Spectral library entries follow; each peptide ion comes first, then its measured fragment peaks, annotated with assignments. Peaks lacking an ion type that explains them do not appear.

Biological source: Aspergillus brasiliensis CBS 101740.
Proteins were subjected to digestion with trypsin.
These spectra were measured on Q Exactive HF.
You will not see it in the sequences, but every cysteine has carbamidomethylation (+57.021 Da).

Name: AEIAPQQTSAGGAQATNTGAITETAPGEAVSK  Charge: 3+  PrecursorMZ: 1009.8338
216.097:5 (int. TN)
226.118:13 (int. PQ)
234.144:16 (y(2))
284.123:10 (int. PGE)
286.176:5 (a(3))
314.171:37 (b(3))
333.213:7 (y(3))
354.175:14 (int. PQQ)
355.161:14 (int. APGE)
385.204:16 (b(4))
404.249:15 (y(4))
454.226:8 (int. PGEAV)
455.224:6 (int. PQQT)
541.258:7 (int. PGEAVS)
613.294:8 (int. PQQTSA)
669.357:4 (y(7)-H2O)
687.366:100 (y(7))
738.379:5 (b(7))
758.401:26 (y(8))
839.420:11 (b(8))
859.446:27 (y(9))
926.434:11 (b(9))
988.487:18 (y(10))
997.470:15 (b(10))
1054.498:6 (b(11))
1089.539:56 (y(11))
1182.568:5 (b(13))
1202.618:24 (y(12))
1273.640:6 (y(13))
1313.650:5 (y(14)-NH3)
1330.669:14 (y(14))
P(correct): 0.99

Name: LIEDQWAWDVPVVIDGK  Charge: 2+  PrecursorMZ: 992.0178
199.180:34 (a(2))
227.175:37 (b(2))
296.197:40 (int. VPV)
319.160:49 (y(3))
432.244:42 (y(4))
524.306:31 (int. PVVID)
531.309:29 (y(5))
727.432:100 (y(7))
941.521:26 (y(9))
1198.646:32 (y(11))
1384.710:30 (y(12))
P(correct): 0.99